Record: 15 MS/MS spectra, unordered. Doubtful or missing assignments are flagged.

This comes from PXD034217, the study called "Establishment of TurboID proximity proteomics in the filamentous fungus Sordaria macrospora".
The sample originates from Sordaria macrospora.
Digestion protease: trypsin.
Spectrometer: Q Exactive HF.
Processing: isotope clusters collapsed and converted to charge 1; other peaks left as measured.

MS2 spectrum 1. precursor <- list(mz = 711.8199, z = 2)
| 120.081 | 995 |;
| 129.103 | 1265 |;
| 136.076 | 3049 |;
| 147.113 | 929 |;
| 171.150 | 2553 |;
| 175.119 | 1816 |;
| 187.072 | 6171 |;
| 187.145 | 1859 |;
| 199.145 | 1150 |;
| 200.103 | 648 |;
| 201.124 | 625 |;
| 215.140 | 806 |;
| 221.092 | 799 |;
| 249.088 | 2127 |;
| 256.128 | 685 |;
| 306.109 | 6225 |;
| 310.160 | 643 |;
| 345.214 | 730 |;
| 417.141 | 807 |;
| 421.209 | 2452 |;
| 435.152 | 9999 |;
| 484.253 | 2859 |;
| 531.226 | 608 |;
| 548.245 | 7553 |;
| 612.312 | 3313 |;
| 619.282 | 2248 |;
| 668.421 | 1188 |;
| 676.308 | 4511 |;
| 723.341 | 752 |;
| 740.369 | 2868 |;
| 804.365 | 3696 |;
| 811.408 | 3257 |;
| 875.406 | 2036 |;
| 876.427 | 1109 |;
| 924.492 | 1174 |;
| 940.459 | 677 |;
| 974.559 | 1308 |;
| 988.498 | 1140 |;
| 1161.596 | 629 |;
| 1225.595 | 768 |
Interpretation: [+27.9949]-GYGELAQGAPM[+15.9949]ER 0.85
Calculated mass: 1421.6245 Da
Precursor error: +0.5 ppm
Peaks accounted for: 136.076 (imm Y); 175.119 (y1+); 187.072 (internal-GE); 200.103 (internal-AQ); 221.092 (a2+); 249.088 (b2+); 306.109 (b3+); 417.141 (b4-H2O+); 435.152 (b4+); 484.253 (y4-CH4SO+); 531.226 (y4-NH3+); 548.245 (b5+); 612.312 (y6-CH4SO+); 619.282 (b6+); 676.308 (y6+); 740.369 (y7-CH4SO+); 804.365 (b8+); 811.408 (y8-CH4SO+); 875.406 (b9+); 924.492 (y9-CH4SO+); 988.498 (y9+)

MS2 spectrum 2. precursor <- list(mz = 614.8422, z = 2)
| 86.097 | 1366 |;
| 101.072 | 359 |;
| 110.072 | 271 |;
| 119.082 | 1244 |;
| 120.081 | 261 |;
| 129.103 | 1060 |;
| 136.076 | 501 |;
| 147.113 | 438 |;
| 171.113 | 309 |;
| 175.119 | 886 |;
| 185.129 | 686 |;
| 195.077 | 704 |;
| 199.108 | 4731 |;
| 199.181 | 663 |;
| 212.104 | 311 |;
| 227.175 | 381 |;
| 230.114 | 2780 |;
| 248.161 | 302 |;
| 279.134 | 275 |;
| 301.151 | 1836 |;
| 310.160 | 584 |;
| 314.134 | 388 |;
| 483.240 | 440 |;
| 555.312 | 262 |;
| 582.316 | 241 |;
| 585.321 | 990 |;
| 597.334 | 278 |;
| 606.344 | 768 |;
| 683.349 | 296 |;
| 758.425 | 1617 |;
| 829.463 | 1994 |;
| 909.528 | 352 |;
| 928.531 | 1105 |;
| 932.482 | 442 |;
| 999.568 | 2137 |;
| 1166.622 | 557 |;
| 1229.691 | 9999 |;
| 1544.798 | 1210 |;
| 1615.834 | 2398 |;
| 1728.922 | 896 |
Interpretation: TQAVAGK[+226.0776]VTK 0.90
Calculated mass: 1227.6645 Da
Precursor error: +4.3 ppm
Peaks accounted for: 101.072 (imm Q); 129.103 (y1-H2O+); 147.113 (y1+); 212.104 (b2-H2O+); 230.114 (b2+); 248.161 (y2+); 301.151 (b3+); 483.240 (internal-AGK[+226.0776]); 555.312 (y9-H2O++); 758.425 (y5+); 829.463 (y6+); 928.531 (y7+); 999.568 (y8+)

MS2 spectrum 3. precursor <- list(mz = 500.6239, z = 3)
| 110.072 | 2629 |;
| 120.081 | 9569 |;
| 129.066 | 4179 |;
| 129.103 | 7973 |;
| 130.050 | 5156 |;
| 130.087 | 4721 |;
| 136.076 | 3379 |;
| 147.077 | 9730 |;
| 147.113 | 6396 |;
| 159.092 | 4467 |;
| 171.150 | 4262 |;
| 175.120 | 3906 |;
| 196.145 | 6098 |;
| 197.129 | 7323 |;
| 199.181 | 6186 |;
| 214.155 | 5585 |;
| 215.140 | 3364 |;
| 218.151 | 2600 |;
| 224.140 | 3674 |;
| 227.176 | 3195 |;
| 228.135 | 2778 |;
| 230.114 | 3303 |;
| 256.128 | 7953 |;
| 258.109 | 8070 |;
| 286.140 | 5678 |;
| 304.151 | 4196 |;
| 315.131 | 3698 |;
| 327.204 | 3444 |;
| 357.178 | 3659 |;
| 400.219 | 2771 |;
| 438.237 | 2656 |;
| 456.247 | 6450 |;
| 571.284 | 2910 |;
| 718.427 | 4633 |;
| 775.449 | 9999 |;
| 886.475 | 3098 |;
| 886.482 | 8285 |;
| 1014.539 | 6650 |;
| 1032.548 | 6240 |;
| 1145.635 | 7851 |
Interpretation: QIILEQGPK[+57.0215]AFAK 0.70
Peaks accounted for: 120.081 (imm F); 129.103 (y1-H2O+); 130.087 (y1-NH3+); 147.113 (y1+); 214.155 (a2+); 218.151 (y2+); 224.140 (b2-H2O+); 315.131 (internal-EQG); 718.427 (y6+); 775.449 (y7+); 886.475 (y8-NH3+); 1014.539 (y9-H2O+); 1032.548 (y9+); 1145.635 (y10+)

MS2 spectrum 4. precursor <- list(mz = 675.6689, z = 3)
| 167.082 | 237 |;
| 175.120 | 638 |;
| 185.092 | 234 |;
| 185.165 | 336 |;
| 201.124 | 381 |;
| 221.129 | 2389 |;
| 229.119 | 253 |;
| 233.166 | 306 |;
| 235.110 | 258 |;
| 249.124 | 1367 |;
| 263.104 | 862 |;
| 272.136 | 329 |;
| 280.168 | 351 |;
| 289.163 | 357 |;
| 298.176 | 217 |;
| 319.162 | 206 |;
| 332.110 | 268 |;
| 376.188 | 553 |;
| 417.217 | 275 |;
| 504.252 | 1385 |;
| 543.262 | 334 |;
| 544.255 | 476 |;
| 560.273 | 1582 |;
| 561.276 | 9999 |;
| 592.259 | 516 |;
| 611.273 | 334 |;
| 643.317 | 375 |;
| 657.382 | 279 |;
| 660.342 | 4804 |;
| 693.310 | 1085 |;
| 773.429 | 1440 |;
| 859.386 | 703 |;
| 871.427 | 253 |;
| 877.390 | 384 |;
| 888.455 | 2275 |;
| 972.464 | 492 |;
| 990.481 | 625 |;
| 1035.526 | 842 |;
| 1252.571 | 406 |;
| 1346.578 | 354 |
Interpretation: TFIDDTPSLFDLVGSQNR 0.99
Calculated mass: 2023.9851 Da
Precursor error: -0.1 ppm
Peaks accounted for: 167.082 (internal-PS-H2O); 175.120 (y1+); 185.092 (internal-PS); 201.124 (internal-SL); 221.129 (a2+); 229.119 (internal-ID); 235.110 (internal-FD-CO); 249.124 (b2+); 263.104 (internal-FD); 272.136 (y2-NH3+); 280.168 (internal-PSL-H2O); 289.163 (y2+); 298.176 (internal-PSL); 332.110 (internal-DDT); 376.188 (internal-FID); 417.217 (y3+); 504.252 (y4+); 543.262 (y5-H2O+); 544.255 (y5-NH3+); 560.273 (internal-PSLFD); 561.276 (y5+); 592.259 (b5+); 643.317 (y6-NH3+); 660.342 (y6+); 693.310 (b6+); 773.429 (y7+); 859.386 (b8-H2O+); 871.427 (y8-NH3+); 877.390 (b8+); 888.455 (y8+); 972.464 (b9-H2O+); 990.481 (b9+); 1035.526 (y9+); 1252.571 (b11+)

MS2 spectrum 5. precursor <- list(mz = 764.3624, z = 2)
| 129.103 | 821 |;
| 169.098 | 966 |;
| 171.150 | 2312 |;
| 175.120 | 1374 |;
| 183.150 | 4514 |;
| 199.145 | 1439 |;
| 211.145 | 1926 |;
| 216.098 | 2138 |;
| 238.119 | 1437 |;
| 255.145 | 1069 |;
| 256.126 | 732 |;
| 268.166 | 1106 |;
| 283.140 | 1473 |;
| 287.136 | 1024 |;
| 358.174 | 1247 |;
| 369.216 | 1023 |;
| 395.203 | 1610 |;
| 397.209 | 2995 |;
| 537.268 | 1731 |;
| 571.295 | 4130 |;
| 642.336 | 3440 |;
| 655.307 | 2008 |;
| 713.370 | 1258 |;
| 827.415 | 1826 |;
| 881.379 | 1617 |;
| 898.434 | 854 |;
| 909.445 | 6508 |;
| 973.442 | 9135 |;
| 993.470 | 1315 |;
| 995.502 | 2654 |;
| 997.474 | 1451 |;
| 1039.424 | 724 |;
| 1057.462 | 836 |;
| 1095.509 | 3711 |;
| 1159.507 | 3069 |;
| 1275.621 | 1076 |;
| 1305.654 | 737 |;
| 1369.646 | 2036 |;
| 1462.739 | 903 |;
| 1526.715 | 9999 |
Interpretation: GTPIGEPAADD[-18.0106]SLM[+15.9949]R 0.15; alternatively GTPIGEPAAD[-18.0106]DSLM[+15.9949]R 0.15
The doubt is over which residue is modified.
Peaks accounted for, taking the likeliest candidate: 175.120 (y1+); 238.119 (b3-H2O+); 256.126 (b3+); 268.166 (internal-PIG); 369.216 (b4+); 397.209 (internal-PIGE); 537.268 (b6-H2O+); 909.445 (b10+); 973.442 (y9+); 1095.509 (y11-CH4SO+); 1159.507 (y11+); 1305.654 (y13-CH4SO+); 1369.646 (y13+)

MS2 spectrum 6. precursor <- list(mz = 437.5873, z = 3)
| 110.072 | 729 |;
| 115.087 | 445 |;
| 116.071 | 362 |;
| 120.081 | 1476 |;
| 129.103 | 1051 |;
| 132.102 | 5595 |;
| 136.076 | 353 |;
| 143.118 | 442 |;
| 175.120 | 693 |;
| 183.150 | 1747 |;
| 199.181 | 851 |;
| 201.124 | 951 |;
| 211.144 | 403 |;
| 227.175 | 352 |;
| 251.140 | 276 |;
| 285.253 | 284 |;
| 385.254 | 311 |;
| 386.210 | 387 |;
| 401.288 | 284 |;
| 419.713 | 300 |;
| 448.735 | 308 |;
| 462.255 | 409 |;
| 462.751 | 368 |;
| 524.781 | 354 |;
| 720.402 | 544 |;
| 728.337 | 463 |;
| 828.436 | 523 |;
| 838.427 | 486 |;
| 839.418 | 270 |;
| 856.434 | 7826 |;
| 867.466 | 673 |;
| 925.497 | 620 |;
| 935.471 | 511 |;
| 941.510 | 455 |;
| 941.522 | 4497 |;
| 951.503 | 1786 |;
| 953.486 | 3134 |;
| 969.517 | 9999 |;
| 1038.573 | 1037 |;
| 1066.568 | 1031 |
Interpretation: KLGHSEFGLPIL 0.80
Peaks accounted for: 110.072 (imm H); 120.081 (imm F); 132.102 (y1+); 183.150 (internal-LP-CO); 211.144 (internal-LP); 227.175 (y2-H2O+); 419.713 (b8-H2O++); 524.781 (b10-H2O++); 828.436 (a8+); 838.427 (b8-H2O+); 839.418 (b8-NH3+); 856.434 (b8+); 941.522 (a9+); 951.503 (b9-H2O+); 969.517 (b9+); 1038.573 (a10+); 1066.568 (b10+)

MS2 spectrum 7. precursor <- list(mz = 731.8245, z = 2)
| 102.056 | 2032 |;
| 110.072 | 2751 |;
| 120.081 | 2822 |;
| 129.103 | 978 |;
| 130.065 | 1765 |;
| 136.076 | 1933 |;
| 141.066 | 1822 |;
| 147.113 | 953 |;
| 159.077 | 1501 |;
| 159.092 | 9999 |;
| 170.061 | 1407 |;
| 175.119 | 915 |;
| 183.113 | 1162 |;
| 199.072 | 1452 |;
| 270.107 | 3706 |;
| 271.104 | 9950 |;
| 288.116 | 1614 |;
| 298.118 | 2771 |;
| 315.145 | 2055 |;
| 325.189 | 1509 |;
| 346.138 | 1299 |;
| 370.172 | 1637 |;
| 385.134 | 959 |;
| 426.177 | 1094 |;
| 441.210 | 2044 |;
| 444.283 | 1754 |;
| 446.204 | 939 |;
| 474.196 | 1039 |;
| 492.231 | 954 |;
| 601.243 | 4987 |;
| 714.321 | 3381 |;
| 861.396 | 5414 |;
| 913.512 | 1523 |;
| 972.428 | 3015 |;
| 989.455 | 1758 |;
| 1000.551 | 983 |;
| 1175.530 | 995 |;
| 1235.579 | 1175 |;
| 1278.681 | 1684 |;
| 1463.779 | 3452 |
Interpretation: ASEWQFLC[+57.0215]AVHD 0.99
Calculated mass: 1461.6347 Da
Precursor error: -0.2 ppm
Peaks accounted for: 102.056 (imm E); 110.072 (imm H); 120.081 (imm F); 141.066 (b2-H2O+); 159.077 (b2+); 159.092 (imm W); 270.107 (b3-H2O+); 271.104 (y2+); 288.116 (b3+); 315.145 (internal-WQ); 370.172 (y3+); 441.210 (y4+); 446.204 (a4+); 474.196 (b4+); 492.231 (internal-FLC[+57.0215]A); 601.243 (y5+); 714.321 (y6+); 861.396 (y7+); 972.428 (y8-NH3+); 989.455 (y8+); 1175.530 (y9+)

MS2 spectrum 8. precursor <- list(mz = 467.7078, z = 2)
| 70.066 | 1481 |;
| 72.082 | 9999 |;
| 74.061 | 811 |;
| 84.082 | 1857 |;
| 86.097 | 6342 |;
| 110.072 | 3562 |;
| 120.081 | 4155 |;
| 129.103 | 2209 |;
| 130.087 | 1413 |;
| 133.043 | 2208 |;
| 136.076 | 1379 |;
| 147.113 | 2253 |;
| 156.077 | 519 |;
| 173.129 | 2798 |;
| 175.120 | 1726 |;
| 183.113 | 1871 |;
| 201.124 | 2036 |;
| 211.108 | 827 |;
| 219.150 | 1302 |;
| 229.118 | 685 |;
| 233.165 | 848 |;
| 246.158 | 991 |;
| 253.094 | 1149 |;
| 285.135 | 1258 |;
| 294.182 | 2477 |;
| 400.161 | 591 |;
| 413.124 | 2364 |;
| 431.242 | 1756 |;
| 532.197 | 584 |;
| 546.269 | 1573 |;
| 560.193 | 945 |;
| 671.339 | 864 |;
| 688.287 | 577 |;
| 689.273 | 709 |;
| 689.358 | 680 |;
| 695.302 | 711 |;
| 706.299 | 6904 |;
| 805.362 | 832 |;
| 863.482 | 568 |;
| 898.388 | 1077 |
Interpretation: [+27.9949]-TVC[+57.0215]DHFK 0.50; alternatively T[+27.9949]VC[+57.0215]DHFK 0.40
The doubt is over which residue is modified.
Peaks accounted for, taking the likeliest candidate: 72.082 (imm V); 74.061 (imm T); 84.082 (imm K-NH3); 110.072 (imm H); 120.081 (imm F); 129.103 (y1-H2O+); 130.087 (y1-NH3+); 133.043 (imm C(cam)); 147.113 (y1+); 201.124 (a2+); 211.108 (b2-H2O+); 229.118 (b2+); 253.094 (internal-DH); 285.135 (internal-HF); 294.182 (y2+); 400.161 (internal-DHF); 413.124 (internal-C[+57.0215]DH); 431.242 (y3+); 546.269 (y4+); 560.193 (internal-C[+57.0215]DHF); 688.287 (y5-H2O+); 689.273 (y5-NH3+); 706.299 (y5+); 805.362 (y6+)

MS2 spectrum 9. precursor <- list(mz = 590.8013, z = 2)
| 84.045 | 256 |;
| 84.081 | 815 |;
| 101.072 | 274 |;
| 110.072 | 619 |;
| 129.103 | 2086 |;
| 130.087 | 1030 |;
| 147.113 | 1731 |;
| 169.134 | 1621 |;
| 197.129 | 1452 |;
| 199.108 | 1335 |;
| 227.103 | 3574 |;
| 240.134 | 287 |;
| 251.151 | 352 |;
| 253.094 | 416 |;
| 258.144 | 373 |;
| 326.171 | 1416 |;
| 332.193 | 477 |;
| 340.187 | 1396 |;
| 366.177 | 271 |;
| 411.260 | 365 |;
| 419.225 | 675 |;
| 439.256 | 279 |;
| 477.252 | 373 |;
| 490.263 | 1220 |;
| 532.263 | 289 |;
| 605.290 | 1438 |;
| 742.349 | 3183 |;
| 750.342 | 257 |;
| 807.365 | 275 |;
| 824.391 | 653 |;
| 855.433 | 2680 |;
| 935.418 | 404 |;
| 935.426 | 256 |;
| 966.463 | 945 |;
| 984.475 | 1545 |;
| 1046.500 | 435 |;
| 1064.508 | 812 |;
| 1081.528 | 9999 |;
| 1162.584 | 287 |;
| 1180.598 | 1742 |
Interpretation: VPELHDASGQK 0.99
Calculated mass: 1179.5884 Da
Precursor error: -0.3 ppm
Peaks accounted for: 84.045 (imm E-H2O); 84.081 (imm K-NH3); 101.072 (imm Q); 110.072 (imm H); 129.103 (y1-H2O+); 130.087 (y1-NH3+); 147.113 (y1+); 169.134 (a2+); 197.129 (b2+); 199.108 (internal-PE-CO); 227.103 (internal-PE); 251.151 (internal-LH); 253.094 (internal-HD); 258.144 (y2-NH3+); 326.171 (b3+); 332.193 (y3+); 340.187 (internal-PEL); 366.177 (internal-LHD); 411.260 (a4+); 419.225 (y4+); 439.256 (b4+); 490.263 (y5+); 532.263 (y10-H2O++); 605.290 (y6+); 742.349 (y7+); 855.433 (y8+); 966.463 (y9-H2O+); 984.475 (y9+); 1064.508 (y10-NH3+); 1081.528 (y10+); 1180.598 (prec+)

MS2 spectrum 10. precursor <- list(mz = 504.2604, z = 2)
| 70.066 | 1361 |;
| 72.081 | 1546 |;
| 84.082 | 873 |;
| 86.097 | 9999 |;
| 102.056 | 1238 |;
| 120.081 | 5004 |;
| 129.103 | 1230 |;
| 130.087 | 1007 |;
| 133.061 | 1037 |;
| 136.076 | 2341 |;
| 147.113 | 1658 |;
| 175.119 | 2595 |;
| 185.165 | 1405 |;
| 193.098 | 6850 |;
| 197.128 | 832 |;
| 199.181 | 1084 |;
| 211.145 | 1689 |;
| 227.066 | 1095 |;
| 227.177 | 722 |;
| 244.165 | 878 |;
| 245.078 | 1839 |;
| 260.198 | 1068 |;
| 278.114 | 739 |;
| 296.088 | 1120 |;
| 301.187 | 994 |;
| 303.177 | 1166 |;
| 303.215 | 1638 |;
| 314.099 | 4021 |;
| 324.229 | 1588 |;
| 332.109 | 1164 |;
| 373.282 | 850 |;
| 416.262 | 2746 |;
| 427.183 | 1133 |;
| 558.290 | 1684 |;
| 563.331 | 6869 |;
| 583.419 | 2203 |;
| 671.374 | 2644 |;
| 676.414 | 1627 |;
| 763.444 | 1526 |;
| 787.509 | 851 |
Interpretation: [+27.9949]-SESLFLQR 0.75; alternatively S[+27.9949]ESLFLQR 0.15
The doubt is over which residue is modified.
Peaks accounted for, taking the likeliest candidate: 86.097 (imm L/I); 102.056 (imm E); 120.081 (imm F); 175.119 (y1+); 227.066 (b2-H2O+); 245.078 (b2+); 303.177 (y2+); 314.099 (b3-H2O+); 332.109 (b3+); 416.262 (y3+); 427.183 (b4-H2O+); 563.331 (y4+); 676.414 (y5+); 763.444 (y6+)

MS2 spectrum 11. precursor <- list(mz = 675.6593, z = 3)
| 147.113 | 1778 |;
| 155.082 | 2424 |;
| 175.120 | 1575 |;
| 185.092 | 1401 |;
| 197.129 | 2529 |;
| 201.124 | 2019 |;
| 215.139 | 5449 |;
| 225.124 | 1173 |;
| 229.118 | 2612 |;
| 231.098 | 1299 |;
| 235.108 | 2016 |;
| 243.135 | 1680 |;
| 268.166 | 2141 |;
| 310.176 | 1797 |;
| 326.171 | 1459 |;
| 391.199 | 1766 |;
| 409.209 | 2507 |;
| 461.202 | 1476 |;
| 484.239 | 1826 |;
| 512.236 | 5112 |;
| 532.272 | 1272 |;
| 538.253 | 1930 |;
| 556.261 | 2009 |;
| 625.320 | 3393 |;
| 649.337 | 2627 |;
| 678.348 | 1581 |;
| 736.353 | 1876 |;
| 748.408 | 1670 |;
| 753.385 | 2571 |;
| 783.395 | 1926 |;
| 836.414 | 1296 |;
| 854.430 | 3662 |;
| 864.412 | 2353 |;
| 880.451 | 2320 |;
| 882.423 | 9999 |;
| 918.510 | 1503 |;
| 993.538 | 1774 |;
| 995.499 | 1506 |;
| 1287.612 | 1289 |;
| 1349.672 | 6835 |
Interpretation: ELTTEIDNNIEQIS[+27.9949]SYK 0.45; alternatively ELTTEIDNNIEQISS[+27.9949]YK 0.45
The doubt is over which residue is modified.
Peaks accounted for, taking the likeliest candidate: 147.113 (y1+); 201.124 (internal-ID-CO); 215.139 (a2+); 225.124 (b2-H2O+); 229.118 (internal-ID); 231.098 (internal-TE); 243.135 (b2+); 310.176 (y2+); 326.171 (b3-H2O+); 512.236 (y4+); 556.261 (b5-H2O+); 625.320 (y5+); 736.353 (y6-NH3+); 753.385 (y6+); 864.412 (y7-H2O+); 882.423 (y7+); 995.499 (y8+)

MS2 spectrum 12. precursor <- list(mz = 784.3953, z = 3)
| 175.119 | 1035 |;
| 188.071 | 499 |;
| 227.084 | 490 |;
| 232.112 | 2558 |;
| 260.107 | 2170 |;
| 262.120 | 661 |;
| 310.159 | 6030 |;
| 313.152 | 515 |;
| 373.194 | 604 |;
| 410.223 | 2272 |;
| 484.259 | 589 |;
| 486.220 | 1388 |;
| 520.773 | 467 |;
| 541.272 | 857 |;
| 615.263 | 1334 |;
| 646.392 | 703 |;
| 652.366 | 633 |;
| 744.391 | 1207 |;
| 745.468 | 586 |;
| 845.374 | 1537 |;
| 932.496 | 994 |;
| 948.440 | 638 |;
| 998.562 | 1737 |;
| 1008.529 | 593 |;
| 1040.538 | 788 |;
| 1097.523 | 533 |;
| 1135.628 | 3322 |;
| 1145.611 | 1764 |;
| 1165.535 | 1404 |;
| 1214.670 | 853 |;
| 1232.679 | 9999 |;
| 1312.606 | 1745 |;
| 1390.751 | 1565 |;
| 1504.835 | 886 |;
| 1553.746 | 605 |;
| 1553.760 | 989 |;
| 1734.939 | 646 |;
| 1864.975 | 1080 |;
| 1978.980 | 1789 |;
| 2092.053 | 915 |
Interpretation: C[+57.0215]VLPTNLGAIFGQTNSHGPPDR 0.90
Calculated mass: 2350.1488 Da
Precursor error: +6.5 ppm
Peaks accounted for: 175.119 (y1+); 232.112 (a2+); 260.107 (b2+); 313.152 (internal-PTN); 373.194 (b3+); 484.259 (y4+); 541.272 (y5+); 1165.535 (y11+); 1312.606 (y12+); 1553.746 (y15+); 1978.980 (y19+); 2092.053 (y20+)

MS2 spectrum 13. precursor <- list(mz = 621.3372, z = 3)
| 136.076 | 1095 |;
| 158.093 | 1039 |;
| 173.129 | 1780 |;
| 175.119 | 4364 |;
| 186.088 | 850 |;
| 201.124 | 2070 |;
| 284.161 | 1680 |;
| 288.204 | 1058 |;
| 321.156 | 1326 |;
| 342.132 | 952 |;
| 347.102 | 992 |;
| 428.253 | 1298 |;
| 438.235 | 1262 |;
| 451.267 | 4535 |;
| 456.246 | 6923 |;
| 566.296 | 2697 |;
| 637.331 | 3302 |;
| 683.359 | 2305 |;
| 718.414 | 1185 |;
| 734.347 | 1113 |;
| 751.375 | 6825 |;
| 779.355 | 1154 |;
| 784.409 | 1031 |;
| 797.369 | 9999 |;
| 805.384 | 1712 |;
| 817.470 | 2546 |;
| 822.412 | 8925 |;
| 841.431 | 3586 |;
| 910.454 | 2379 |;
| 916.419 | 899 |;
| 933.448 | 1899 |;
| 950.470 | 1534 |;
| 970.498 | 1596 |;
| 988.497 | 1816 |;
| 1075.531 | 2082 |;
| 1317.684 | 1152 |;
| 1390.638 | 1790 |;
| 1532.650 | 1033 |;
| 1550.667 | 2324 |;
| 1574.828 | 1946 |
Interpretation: ATLSAVAYLHDHGIVHR at M+2 0.70
Peaks accounted for: 136.076 (imm Y); 158.093 (y1-NH3+); 175.119 (y1+); 718.414 (y6+); 970.498 (y8+); 1317.684 (y11+); 1574.828 (y14+)

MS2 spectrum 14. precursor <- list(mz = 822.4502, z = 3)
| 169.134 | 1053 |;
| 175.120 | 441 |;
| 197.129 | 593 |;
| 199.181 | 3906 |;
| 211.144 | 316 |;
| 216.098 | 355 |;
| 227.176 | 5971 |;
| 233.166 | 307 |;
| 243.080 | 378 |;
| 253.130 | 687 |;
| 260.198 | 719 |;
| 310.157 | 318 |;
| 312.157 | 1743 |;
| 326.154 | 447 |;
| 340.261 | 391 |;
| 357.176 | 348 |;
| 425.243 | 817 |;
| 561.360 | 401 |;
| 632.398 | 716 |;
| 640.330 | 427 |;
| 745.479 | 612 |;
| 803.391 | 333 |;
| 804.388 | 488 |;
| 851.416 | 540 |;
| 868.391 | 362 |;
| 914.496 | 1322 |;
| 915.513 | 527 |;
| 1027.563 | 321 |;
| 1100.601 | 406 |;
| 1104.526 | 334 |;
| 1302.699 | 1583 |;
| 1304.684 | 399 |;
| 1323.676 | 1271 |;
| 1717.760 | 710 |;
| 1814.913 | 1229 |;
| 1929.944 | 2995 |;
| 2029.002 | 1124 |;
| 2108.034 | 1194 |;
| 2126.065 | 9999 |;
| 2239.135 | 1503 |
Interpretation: ILIPVDLSQYPSNEELASTLLK + a sodium ion in place of a proton (+21.982 Da) (site open) 0.90
Peaks accounted for: 169.134 (internal-PV-CO); 197.129 (internal-PV); 199.181 (a2+); 211.144 (internal-IP); 216.098 (internal-SQ); 227.176 (b2+); 260.198 (y2+); 312.157 (internal-PVD); 340.261 (b3+); 425.243 (internal-IPVD); 561.360 (y5+); 632.398 (y6+); 640.330 (internal-PVDLSQ); 745.479 (y7+); 851.416 (y15++); 1323.676 (y12+); 1814.913 (y16+); 1929.944 (y17+); 2029.002 (y18+); 2108.034 (y19-H2O+); 2126.065 (y19+); 2239.135 (y20+)

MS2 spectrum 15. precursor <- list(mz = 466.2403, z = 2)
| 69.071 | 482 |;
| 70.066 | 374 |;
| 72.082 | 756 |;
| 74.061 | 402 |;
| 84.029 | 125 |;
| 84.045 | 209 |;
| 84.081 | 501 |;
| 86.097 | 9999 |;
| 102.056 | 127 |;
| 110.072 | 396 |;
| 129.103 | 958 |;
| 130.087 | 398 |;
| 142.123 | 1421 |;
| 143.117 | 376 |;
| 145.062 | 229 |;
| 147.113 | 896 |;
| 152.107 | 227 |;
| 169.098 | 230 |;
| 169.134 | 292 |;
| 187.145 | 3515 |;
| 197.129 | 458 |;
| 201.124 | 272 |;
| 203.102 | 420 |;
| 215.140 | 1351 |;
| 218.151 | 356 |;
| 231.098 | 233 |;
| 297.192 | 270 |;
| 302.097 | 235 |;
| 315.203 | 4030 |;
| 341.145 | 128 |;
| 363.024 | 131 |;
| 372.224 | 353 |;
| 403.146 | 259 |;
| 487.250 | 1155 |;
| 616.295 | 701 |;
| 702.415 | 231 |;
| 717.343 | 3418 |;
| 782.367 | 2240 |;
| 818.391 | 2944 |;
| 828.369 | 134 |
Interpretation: ITTED[+57.0215]PAK 0.75
Peaks accounted for: 70.066 (imm P); 74.061 (imm T); 84.045 (imm E-H2O); 84.081 (imm K-NH3); 86.097 (imm L/I); 102.056 (imm E); 129.103 (y1-H2O+); 130.087 (y1-NH3+); 147.113 (y1+); 169.098 (internal-PA); 187.145 (a2+); 197.129 (b2-H2O+); 201.124 (y2-NH3+); 203.102 (internal-TT); 215.140 (b2+); 218.151 (y2+); 231.098 (internal-TE); 297.192 (y3-H2O+); 302.097 (internal-ED[+57.0215]); 315.203 (y3+); 341.145 (internal-D[+57.0215]PA); 403.146 (internal-TED[+57.0215]); 487.250 (y4+); 616.295 (y5+); 717.343 (y6+); 818.391 (y7+)